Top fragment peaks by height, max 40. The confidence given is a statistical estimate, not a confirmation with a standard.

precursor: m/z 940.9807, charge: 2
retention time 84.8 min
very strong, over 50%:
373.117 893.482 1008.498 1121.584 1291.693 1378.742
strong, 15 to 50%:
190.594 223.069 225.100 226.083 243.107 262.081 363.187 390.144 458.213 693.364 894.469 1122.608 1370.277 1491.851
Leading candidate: QNM[Oxidation]ISGILDTVAYNVAR
How sure: 99%
Other possibilities: none close
PTMs: oxidation on M3
Calculated mass: 1879.9462 Da
Precursor error: +0.3 ppm
Share of listed intensity explained: 70%
Bonds covered: 8 of 16
Source protein: Phenylalanine--tRNA ligase beta subunit (pheT, Q97S34)
Taxon: Streptococcus pneumoniae
Observed mass: 1879.947 Da
Stretches of unproven order: Q1-N2, G6-I7, T10-V11, A12-R17
Peak identities:
373.117	b(3)-NH3
1378.742	y(13)
1121.584	y(10)
1291.693	y(12)
893.482	y(8)
1008.498	y(9)
693.364	y(6)
390.144	b(3)
243.107	b(2)
226.083	b(2)-NH3
225.100	b(2)-H2O

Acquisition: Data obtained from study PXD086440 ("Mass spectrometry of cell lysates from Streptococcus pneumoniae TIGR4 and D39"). The study covers Streptococcus pneumoniae TIGR4 and Streptococcus pneumoniae D39. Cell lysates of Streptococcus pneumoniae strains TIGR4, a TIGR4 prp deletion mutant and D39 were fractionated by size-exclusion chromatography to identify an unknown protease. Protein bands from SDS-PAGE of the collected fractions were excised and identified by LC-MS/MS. Recorded for this sample: strain: TIGR4; genotype: wild type; material: cell lysate; extract: size-exclusion fractions 4-5, >10 kDa, SDS-PAGE band. Digestion enzyme: trypsin. Data acquired on Q Exactive HF.